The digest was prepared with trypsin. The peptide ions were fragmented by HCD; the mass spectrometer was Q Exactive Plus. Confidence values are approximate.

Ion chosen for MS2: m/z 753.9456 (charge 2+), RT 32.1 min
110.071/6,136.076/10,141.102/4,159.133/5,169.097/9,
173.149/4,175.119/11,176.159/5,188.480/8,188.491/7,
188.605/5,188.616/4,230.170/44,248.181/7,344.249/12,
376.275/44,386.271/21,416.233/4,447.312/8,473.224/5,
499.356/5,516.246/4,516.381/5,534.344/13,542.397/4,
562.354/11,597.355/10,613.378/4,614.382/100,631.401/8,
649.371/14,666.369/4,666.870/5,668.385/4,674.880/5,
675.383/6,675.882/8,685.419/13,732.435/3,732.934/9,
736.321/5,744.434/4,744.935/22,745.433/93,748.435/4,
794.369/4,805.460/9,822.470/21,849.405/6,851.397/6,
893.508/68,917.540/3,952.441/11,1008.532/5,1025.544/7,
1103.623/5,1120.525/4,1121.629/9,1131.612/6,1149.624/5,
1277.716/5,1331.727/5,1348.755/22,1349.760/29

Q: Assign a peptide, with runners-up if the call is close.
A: [TMT6plex]-RLDAPYWK[TMT6plex], 0.99

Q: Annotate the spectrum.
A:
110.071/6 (?),136.076/10 (immonium Y),141.102/4 (int(AP-28)),159.133/5 (?),169.097/9 (int(AP)),
173.149/4 (?),175.119/11 (?),176.159/5 (?),188.480/8 (?),188.491/7 (?),
188.605/5 (?),188.616/4 (?),230.170/44 (intact tag),248.181/7 (?),344.249/12 (?),
376.275/44 (y1),386.271/21 (b1),416.233/4 (?),447.312/8 (?),473.224/5 (?),
499.356/5 (b2),516.246/4 (?),516.381/5 (?),534.344/13 (?),542.397/4 (?),
562.354/11 (y2),597.355/10 (b3-17),613.378/4 (?),614.382/100 (b3),631.401/8 (?),
649.371/14 (?),666.369/4 (?),666.870/5 (?),668.385/4 (?),674.880/5 (?),
675.383/6 (?),675.882/8 (?),685.419/13 (b4),732.435/3 (?),732.934/9 (?),
736.321/5 (?),744.434/4 (?),744.935/22 (prec-18^2),745.433/93 (prec-17^2),748.435/4 (?),
794.369/4 (?),805.460/9 (?),822.470/21 (y4),849.405/6 (?),851.397/6 (?),
893.508/68 (y5),917.540/3 (?),952.441/11 (?),1008.532/5 (y6),1025.544/7 (?),
1103.623/5 (a7),1120.525/4 (?),1121.629/9 (?),1131.612/6 (b7),1149.624/5 (?),
1277.716/5 (?),1331.727/5 (?),1348.755/22 (?),1349.760/29 (?)

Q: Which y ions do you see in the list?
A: y1, y2, y4, y5 and y6.

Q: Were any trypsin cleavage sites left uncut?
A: 1 left uncut: after R1.

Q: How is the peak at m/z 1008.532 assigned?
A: The identity of the m/z 1008.532 peak is y6: the last 6 residues (DAPYWK), charge 1+.

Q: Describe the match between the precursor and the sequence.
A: Theoretical m/z 753.9453; mass error +0.4 ppm.